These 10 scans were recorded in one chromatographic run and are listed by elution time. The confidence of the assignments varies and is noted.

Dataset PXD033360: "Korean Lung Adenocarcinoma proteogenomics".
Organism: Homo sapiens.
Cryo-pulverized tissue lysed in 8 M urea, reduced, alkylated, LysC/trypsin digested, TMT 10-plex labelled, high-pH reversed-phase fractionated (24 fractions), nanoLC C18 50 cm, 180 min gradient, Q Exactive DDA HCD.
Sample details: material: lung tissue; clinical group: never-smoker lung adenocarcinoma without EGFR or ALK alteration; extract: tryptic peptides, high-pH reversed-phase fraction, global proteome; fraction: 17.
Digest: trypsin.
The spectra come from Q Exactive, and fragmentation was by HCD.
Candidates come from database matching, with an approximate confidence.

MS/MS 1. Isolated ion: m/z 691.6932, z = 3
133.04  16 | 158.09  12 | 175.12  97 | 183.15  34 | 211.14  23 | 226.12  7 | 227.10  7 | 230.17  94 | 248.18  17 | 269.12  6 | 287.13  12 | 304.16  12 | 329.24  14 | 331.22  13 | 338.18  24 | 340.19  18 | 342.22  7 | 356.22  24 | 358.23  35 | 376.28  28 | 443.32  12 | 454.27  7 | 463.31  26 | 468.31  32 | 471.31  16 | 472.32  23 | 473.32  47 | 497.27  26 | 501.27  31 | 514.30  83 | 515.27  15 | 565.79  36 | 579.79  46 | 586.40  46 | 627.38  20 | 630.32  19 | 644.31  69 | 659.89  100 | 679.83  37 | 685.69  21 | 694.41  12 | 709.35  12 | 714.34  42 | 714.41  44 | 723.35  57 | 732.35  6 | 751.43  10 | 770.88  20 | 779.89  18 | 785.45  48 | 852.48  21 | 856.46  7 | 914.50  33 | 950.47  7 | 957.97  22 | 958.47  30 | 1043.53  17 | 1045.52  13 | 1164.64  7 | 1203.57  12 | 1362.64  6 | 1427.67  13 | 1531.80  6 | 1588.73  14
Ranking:
1. [TMT6plex]-VRPEGTC[Carbamidomethyl]EEASLPLER with an M+1 precursor [almost certain]
Molecular formula: C84[13C]4H147N24[15N]O30S
Assigned peaks: 175.12 is y1 | 304.16 is y2 | 514.30 is y4 | 627.38 is y5 | 714.41 is y6 | 785.45 is y7 | 914.50 is y8 | 1043.53 is y9 | 1203.57 is y10 | 329.24 is b1 | 356.22 is b4(2+) | 515.27 is b7(2+) | 579.79 is b8(2+) | 644.31 is b9(2+) | 679.83 is b10(2+) | 723.35 is b11(2+) | 779.89 is b12(2+) | 158.09 is y1-17 | 287.13 is y2-17 | 497.27 is y4-17 | 468.31 is b2-17 | 694.41 is b4-17 | 751.43 is b5-17 | 852.48 is b6-17 | 1427.67 is b11-18 | 714.34 is b11-18(2+) | 770.88 is b12-18(2+) | 685.69 is p-17(3+) | 183.15 is internal LP-28 | 211.14 is internal LP | 227.10 is internal PE | 340.19 is internal PLE | 133.04 is immonium C(cam) | 230.17 is whole tag

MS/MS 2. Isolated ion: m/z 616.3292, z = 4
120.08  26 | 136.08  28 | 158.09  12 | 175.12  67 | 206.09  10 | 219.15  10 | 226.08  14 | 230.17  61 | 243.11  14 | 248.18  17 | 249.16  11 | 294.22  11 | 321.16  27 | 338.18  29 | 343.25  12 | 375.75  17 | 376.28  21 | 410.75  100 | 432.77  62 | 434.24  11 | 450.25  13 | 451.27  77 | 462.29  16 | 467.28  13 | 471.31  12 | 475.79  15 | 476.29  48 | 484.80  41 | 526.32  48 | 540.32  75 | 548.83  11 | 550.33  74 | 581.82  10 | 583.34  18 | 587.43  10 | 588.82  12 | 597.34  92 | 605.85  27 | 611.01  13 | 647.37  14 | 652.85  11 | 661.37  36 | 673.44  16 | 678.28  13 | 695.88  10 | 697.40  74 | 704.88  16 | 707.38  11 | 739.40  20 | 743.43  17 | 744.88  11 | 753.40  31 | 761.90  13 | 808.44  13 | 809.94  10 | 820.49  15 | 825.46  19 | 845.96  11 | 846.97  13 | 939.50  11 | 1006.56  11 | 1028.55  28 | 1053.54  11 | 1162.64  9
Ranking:
1. [TMT6plex]-K[TMT6plex]YNSQNQSNNQFVLYR with an M+1 precursor [almost certain]
Molecular formula: C103[13C]8H171N29[15N]2O32
Assigned peaks: 175.12 is y1 | 338.18 is y2 | 451.27 is y3 | 550.33 is y4 | 697.40 is y5 | 825.46 is y6 | 939.50 is y7 | 1053.54 is y8 | 587.43 is b1 | 294.22 is b1(2+) | 375.75 is b2(2+) | 432.77 is b3(2+) | 476.29 is b4(2+) | 540.32 is b5(2+) | 597.34 is b6(2+) | 661.37 is b7(2+) | 704.88 is b8(2+) | 761.90 is b9(2+) | 158.09 is y1-17 | 321.16 is y2-17 | 434.24 is y3-17 | 808.44 is y6-17 | 467.28 is b4-18(2+) | 588.82 is b6-17(2+) | 652.85 is b7-17(2+) | 695.88 is b8-18(2+) | 753.40 is b9-17(2+) | 243.11 is internal QN | 120.08 is immonium F | 136.08 is immonium Y | 230.17 is whole tag

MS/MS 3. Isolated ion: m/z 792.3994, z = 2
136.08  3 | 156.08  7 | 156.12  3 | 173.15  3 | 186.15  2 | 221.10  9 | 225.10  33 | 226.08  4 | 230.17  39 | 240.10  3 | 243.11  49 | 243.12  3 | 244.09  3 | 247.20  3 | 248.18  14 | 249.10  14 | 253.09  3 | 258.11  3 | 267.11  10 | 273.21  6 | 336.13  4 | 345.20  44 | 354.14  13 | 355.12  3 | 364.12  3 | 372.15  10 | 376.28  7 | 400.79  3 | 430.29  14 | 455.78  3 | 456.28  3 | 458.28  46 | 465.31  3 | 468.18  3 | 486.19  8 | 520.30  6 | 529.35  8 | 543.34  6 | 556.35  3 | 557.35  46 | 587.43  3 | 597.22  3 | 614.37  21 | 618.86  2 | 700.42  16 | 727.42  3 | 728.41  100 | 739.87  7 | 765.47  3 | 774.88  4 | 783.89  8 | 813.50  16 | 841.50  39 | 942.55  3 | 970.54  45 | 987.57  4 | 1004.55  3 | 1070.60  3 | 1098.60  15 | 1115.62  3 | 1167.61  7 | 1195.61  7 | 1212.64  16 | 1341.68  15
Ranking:
1. [TMT6plex]-DLVGNIEQNEHS [almost certain]
Molecular formula: C63[13C]4H107N18[15N]O25
Assigned peaks: 243.11 is y2 | 372.15 is y3 | 486.19 is y4 | 345.20 is b1 | 458.28 is b2 | 557.35 is b3 | 614.37 is b4 | 728.41 is b5 | 841.50 is b6 | 970.54 is b7 | 1098.60 is b8 | 1212.64 is b9 | 1341.68 is b10 | 739.87 is b11(2+) | 225.10 is y2-18 | 354.14 is y3-18 | 468.18 is y4-18 | 597.22 is y5-17 | 1195.61 is b9-17 | 430.29 is a2 | 529.35 is a3 | 700.42 is a5 | 813.50 is a6 | 942.55 is a7 | 1070.60 is a8 | 783.89 is p-17(2+) | 226.08 is internal NE-18 | 240.10 is internal EQ-18 | 244.09 is internal NE | 249.10 is internal EH-18 | 258.11 is internal EQ | 267.11 is internal EH | 230.17 is whole tag

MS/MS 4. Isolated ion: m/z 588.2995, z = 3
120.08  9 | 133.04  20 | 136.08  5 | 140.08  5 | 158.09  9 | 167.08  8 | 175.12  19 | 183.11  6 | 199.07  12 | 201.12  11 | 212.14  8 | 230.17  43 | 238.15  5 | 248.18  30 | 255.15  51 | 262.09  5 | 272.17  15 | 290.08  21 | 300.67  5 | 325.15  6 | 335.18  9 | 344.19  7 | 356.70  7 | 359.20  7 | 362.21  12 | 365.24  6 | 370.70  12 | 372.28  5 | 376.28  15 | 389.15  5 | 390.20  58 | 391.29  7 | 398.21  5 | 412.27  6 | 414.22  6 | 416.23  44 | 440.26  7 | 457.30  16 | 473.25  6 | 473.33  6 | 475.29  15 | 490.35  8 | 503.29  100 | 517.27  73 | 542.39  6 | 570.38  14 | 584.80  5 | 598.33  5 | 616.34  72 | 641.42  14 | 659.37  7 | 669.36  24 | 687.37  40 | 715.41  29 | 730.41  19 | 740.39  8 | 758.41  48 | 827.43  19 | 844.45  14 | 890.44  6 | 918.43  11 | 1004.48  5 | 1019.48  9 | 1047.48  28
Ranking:
1. [TMT6plex]-C[Carbamidomethyl]LPSAC[Carbamidomethyl]EVVTGSPR with an M+1 precursor [almost certain]
Molecular formula: C70[13C]4H125N20[15N]O24S2
Assigned peaks: 175.12 is y1 | 272.17 is y2 | 359.20 is y3 | 416.23 is y4 | 517.27 is y5 | 616.34 is y6 | 715.41 is y7 | 844.45 is y8 | 1004.48 is y9 | 390.20 is b1 | 503.29 is b2 | 687.37 is b4 | 758.41 is b5 | 918.43 is b6 | 1047.48 is b7 | 158.09 is y1-17 | 255.15 is y2-17 | 398.21 is y4-18 | 598.33 is y6-18 | 827.43 is y8-17 | 414.22 is y8-17(2+) | 669.36 is b4-18 | 740.39 is b5-18 | 362.21 is a1 | 475.29 is a2 | 659.37 is a4 | 730.41 is a5 | 890.44 is a6 | 1019.48 is a7 | 183.11 is internal VT-18 | 201.12 is internal VT | 262.09 is internal C[Carbamidomethyl]E-28 | 290.08 is internal C[Carbamidomethyl]E | 389.15 is internal C[Carbamidomethyl]EV | 133.04 is immonium C(cam) | 230.17 is whole tag

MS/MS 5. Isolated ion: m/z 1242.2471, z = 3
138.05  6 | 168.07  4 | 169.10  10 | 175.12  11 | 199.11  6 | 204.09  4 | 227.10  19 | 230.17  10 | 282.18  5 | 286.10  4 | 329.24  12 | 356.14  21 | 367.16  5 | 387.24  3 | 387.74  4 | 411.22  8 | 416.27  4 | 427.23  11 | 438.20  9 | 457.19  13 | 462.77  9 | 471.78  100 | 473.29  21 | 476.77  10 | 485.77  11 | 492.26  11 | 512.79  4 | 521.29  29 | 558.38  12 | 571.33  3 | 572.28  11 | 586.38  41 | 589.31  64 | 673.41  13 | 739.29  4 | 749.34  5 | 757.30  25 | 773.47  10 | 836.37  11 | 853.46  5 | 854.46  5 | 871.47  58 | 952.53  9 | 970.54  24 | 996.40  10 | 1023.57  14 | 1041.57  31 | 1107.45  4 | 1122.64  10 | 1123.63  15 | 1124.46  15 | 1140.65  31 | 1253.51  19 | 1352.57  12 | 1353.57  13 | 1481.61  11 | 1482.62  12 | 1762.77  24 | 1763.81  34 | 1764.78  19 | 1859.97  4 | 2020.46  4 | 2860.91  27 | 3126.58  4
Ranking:
1. [TMT6plex]-VSGISM[Oxidation]DVAVPEETGQDPALEVEQC[Carbamidomethyl]SC[Carbamidomethyl]PPGYR with an M+2 precursor [highly likely]
2. [TMT6plex]-VSGISMDVAVP[Oxidation]EETGQDPALEVEQC[Carbamidomethyl]SC[Carbamidomethyl]PPGYR with an M+2 precursor [less likely]
Molecular formula: C153[13C]4H249N40[15N]O57S3
Assigned peaks for the leading candidate: 175.12 is y1 | 492.26 is y4 | 589.31 is y5 | 749.34 is y6 | 836.37 is y7 | 996.40 is y8 | 1124.46 is y9 | 1253.51 is y10 | 1352.57 is y11 | 1481.61 is y12 | 1762.77 is y15 | 329.24 is b1 | 416.27 is b2 | 473.29 is b3 | 586.38 is b4 | 673.41 is b5 | 572.28 is y5-17 | 871.47 is b7-64 | 970.54 is b8-64 | 1041.57 is b9-64 | 1140.65 is b10-64 | 558.38 is a4 | 282.18 is internal PAL | 356.14 is internal PEE | 411.22 is internal PALE | 457.19 is internal PEET | 230.17 is whole tag | 1353.57 is y11+i | 1482.62 is y12+i

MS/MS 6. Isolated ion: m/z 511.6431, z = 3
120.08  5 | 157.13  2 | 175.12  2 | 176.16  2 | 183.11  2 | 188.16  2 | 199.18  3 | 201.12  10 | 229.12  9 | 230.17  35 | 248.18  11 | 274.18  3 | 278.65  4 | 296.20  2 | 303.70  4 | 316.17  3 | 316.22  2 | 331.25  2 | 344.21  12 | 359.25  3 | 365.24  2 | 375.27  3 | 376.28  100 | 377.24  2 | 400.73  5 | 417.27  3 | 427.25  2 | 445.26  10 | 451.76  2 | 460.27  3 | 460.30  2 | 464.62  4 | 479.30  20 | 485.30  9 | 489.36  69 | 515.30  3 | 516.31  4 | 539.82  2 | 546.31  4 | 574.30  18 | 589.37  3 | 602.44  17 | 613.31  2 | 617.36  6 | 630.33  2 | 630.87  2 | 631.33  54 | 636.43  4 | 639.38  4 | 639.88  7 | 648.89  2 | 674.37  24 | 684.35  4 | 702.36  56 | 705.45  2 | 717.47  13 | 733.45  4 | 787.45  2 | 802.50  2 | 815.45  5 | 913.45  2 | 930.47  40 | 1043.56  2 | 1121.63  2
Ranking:
1. [TMT6plex]-NTEGALDLLK[TMT6plex] with an M+1 precursor [almost certain]
Molecular formula: C62[13C]8H120N14[15N]2O21
Assigned peaks: 376.28 is y1 | 489.36 is y2 | 602.44 is y3 | 717.47 is y4 | 344.21 is b1 | 445.26 is b2 | 574.30 is b3 | 631.33 is b4 | 702.36 is b5 | 815.45 is b6 | 930.47 is b7 | 1043.56 is b8 | 359.25 is y1-17 | 427.25 is b2-18 | 613.31 is b4-18 | 684.35 is b5-18 | 913.45 is b7-17 | 316.22 is a1 | 417.27 is a2 | 546.31 is a3 | 674.37 is a5 | 787.45 is a6 | 201.12 is internal LD-28 | 229.12 is internal LD | 230.17 is whole tag

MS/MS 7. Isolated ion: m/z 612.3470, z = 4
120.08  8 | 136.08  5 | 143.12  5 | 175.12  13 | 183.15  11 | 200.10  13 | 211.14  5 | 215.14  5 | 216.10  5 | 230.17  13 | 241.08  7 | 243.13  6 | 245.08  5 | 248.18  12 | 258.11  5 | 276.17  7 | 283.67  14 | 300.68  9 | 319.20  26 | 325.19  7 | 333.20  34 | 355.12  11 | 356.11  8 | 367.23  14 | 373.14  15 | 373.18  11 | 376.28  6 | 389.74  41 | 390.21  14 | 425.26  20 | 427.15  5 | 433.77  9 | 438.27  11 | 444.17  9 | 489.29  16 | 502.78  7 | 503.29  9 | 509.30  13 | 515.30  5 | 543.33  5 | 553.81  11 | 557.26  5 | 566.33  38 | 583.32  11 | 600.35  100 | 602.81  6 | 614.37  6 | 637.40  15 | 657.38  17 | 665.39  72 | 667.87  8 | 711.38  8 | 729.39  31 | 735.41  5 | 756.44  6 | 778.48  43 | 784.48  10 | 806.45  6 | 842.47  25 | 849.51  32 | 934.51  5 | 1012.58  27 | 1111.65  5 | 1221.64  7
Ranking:
1. [TMT6plex]-HAAGVLAQEDLVGLLEPINTR with an M+1 precursor [almost certain]
Molecular formula: C105[13C]4H182N29[15N]O33
Assigned peaks: 175.12 is y1 | 276.17 is y2 | 390.21 is y3 | 503.29 is y4 | 600.35 is y5 | 300.68 is y5(2+) | 729.39 is y6 | 842.47 is y7 | 1012.58 is y9 | 1111.65 is y10 | 502.78 is y19(4+) | 367.23 is b1 | 438.27 is b2 | 509.30 is b3 | 566.33 is b4 | 283.67 is b4(2+) | 665.39 is b5 | 333.20 is b5(2+) | 778.48 is b6 | 389.74 is b6(2+) | 849.51 is b7 | 425.26 is b7(2+) | 489.29 is b8(2+) | 553.81 is b9(2+) | 1221.64 is b10 | 667.87 is b11(2+) | 373.18 is y3-17 | 583.32 is y5-17 | 711.38 is y6-18 | 602.81 is b10-17(2+) | 637.40 is a5 | 183.15 is internal PI-28 | 200.10 is internal AQ | 211.14 is internal PI | 215.14 is internal LE-28 | 216.10 is internal NT | 243.13 is internal LE | 245.08 is internal ED | 258.11 is internal QE | 325.19 is internal PIN | 355.12 is internal QED-18 | 373.14 is internal QED | 444.17 is internal AQED | 230.17 is whole tag

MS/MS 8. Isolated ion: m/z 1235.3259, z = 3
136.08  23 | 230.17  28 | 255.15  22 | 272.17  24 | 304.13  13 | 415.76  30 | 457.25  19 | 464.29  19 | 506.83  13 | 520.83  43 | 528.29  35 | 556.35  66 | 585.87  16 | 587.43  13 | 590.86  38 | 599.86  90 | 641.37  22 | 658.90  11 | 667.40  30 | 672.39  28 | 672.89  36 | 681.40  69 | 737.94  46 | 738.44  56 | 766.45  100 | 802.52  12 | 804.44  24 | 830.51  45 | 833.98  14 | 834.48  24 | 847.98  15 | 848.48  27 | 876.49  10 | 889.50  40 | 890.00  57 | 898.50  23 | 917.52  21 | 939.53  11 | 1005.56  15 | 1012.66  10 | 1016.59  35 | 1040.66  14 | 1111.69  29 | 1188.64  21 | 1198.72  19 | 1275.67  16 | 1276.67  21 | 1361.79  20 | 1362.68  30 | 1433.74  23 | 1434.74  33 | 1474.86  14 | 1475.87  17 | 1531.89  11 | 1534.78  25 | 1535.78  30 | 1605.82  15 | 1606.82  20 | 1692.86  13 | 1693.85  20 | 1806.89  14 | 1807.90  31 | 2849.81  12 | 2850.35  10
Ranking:
1. [TMT6plex]-K[TMT6plex]NEPLASYLGYTVNSATASSGDVLYIAGQPR with an M+3 precursor [more likely than not]
2. [TMT6plex]-K[TMT6plex]NEPLASYLGYTVN[Deamidated]SATASSGDVLYIAGQPR with an M+2 precursor [less likely]
Assigned peaks for the leading candidate: 272.17 is y2 | 457.25 is y4 | 528.29 is y5 | 641.37 is y6 | 804.44 is y7 | 917.52 is y8 | 1016.59 is y9 | 1188.64 is y11 | 1275.67 is y12 | 1433.74 is y14 | 1534.78 is y15 | 1605.82 is y16 | 1692.86 is y17 | 1806.89 is y18 | 587.43 is b1 | 830.51 is b3 | 415.76 is b3(2+) | 464.29 is b4(2+) | 1040.66 is b5 | 520.83 is b5(2+) | 1111.69 is b6 | 556.35 is b6(2+) | 1198.72 is b7 | 599.86 is b7(2+) | 1361.79 is b8 | 681.40 is b8(2+) | 1474.86 is b9 | 737.94 is b9(2+) | 1531.89 is b10 | 766.45 is b10(2+) | 847.98 is b11(2+) | 898.50 is b12(2+) | 255.15 is y2-17 | 590.86 is b7-18(2+) | 672.39 is b8-18(2+) | 889.50 is b12-18(2+) | 939.53 is b13-17(2+) | 1276.67 is b21-18(2+) | 802.52 is a3 | 1012.66 is a5 | 136.08 is immonium Y | 230.17 is whole tag | 672.89 is b8-18(2+)+i | 738.44 is b9(2+)+i | 848.48 is b11(2+)+i | 890.00 is b12-18(2+)+i | 1434.74 is y14+i | 1475.87 is b9+i | 1535.78 is y15+i | 1606.82 is y16+i | 1693.85 is y17+i | 1807.90 is y18+i

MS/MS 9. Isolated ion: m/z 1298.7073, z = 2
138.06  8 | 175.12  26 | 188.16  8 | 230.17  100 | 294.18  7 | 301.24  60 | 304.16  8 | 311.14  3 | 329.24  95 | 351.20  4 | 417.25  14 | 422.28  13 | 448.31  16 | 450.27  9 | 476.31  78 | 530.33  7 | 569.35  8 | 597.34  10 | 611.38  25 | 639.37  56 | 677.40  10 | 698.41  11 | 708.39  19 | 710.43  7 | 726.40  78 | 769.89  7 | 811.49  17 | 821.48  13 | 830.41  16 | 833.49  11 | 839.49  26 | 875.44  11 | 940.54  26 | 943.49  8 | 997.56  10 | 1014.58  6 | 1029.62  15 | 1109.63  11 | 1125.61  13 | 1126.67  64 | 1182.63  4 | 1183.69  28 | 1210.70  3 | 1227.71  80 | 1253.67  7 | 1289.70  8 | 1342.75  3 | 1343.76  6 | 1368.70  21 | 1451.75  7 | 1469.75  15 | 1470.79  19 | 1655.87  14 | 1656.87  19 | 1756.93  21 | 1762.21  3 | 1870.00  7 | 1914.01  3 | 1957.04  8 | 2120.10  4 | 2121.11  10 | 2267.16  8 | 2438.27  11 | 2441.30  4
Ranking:
1. [TMT6plex]-VFYSITGQGADTPPVGVFIIER with an M+1 precursor [almost certain]
Molecular formula: C118[13C]4H188N27[15N]O34
Assigned peaks: 175.12 is y1 | 304.16 is y2 | 417.25 is y3 | 530.33 is y4 | 677.40 is y5 | 833.49 is y7 | 1029.62 is y9 | 1126.67 is y10 | 1227.71 is y11 | 1342.75 is y12 | 1470.79 is y14 | 1655.87 is y16 | 1756.93 is y17 | 1870.00 is y18 | 1957.04 is y19 | 2120.10 is y20 | 2267.16 is y21 | 329.24 is b1 | 476.31 is b2 | 639.37 is b3 | 726.40 is b4 | 839.49 is b5 | 940.54 is b6 | 997.56 is b7 | 1125.61 is b8 | 1182.63 is b9 | 1253.67 is b10 | 1368.70 is b11 | 1469.75 is b12 | 1109.63 is y10-17 | 1210.70 is y11-17 | 708.39 is b4-18 | 821.48 is b5-18 | 1451.75 is b12-18 | 301.24 is a1 | 448.31 is a2 | 611.38 is a3 | 698.41 is a4 | 811.49 is a5 | 1289.70 is p-17(2+) | 294.18 is internal PPV | 311.14 is internal FY | 351.20 is internal PPVG | 450.27 is internal PPVGV | 597.34 is internal PPVGVF | 230.17 is whole tag | 1343.76 is y12+i | 1656.87 is y16+i | 2121.11 is y20+i

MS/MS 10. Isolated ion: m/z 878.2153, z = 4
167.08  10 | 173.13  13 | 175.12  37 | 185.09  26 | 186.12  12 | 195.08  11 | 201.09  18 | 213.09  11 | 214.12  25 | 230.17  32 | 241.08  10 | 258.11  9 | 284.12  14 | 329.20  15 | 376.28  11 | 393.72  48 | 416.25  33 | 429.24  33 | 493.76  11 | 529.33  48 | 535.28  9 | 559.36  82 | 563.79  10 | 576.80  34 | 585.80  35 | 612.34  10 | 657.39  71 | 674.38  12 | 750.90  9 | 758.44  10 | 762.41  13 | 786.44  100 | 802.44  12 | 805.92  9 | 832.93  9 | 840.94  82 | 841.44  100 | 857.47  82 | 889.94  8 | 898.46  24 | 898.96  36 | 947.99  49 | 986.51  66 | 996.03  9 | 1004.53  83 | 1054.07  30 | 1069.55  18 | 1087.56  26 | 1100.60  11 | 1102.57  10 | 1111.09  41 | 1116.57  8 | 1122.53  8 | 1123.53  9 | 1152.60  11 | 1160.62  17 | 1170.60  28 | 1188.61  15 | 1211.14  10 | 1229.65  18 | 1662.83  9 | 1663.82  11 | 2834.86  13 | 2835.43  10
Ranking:
1. [TMT6plex]-WIQEAETTVNVLVDASHRENALQDSILAR with an M+2 precursor [almost certain]
Molecular formula: C149[13C]4H248N43[15N]O50
Assigned peaks: 175.12 is y1 | 559.36 is y5 | 674.38 is y6 | 802.44 is y7 | 1100.60 is y10 | 1229.65 is y11 | 840.94 is y15(2+) | 898.46 is y16(2+) | 947.99 is y17(2+) | 1004.53 is y18(2+) | 1054.07 is y19(2+) | 1111.09 is y20(2+) | 1160.62 is y21(2+) | 1211.14 is y22(2+) | 416.25 is b1 | 529.33 is b2 | 657.39 is b3 | 786.44 is b4 | 857.47 is b5 | 986.51 is b6 | 1087.56 is b7 | 1188.61 is b8 | 889.94 is y16-17(2+) | 996.03 is y18-17(2+) | 1102.57 is y20-17(2+) | 1069.55 is b7-18 | 1170.60 is b8-18 | 758.44 is a4 | 186.12 is internal VN-28 | 201.09 is internal EA | 214.12 is internal VN | 258.11 is internal QE | 230.17 is whole tag | 841.44 is y15(2+)+i | 898.96 is y16(2+)+i